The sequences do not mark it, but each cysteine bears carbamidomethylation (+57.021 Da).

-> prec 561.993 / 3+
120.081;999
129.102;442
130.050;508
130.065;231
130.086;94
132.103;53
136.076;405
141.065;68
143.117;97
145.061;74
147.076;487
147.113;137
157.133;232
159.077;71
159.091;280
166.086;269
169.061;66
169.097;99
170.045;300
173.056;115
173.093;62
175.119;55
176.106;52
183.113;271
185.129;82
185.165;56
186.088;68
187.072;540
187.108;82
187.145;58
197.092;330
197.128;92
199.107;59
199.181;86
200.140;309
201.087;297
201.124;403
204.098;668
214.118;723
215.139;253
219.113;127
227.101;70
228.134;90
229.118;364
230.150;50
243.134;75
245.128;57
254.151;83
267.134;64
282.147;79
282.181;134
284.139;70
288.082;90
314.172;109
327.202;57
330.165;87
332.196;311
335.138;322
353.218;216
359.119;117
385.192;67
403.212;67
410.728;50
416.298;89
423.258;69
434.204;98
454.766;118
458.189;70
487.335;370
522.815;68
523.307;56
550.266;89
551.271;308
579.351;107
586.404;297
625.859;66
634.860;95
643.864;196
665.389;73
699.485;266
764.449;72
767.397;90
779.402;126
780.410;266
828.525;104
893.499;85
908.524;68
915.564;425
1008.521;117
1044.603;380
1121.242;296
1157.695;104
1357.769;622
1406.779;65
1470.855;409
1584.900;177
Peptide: VNLAELESEIVALRK (confidence 99%)
Modifications: none
Elemental formula: C74H130N20O24
Matched intensity: 33%
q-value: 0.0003
Protein match: Uncharacterized protein (NEMVEDRAFT_v1g247373, A7STU3)
Precursor neutral mass: 1682.957 Da
Stretches of unproven order: L13-R14
Annotation:
* 129.10 = y1-H2O
* 130.09 = y1-NH3
* 147.11 = y1
* 197.09 = b2-NH3
* 200.14 = y3-NH3++
* 214.12 = b2
* 314.17 = int(LAE)
* 327.20 = b3
* 330.17 = int(LES)
* 416.30 = y3
* 487.34 = y4
* 579.35 = y10++
* 586.40 = y5
* 634.86 = y11-H2O++
* 643.86 = y11++
* 699.49 = y6
* 828.53 = y7
* 915.56 = y8
* 1044.60 = y9
* 1157.70 = y10
* 1357.77 = y12
* 1470.86 = y13
* 1584.90 = y14

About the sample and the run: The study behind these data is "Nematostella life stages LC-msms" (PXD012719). The material is from Nematostella vectensis. For digestion, trypsin was used. The data come from Q Exactive. Processing: isotope clusters collapsed and converted to charge 1; other peaks left as measured.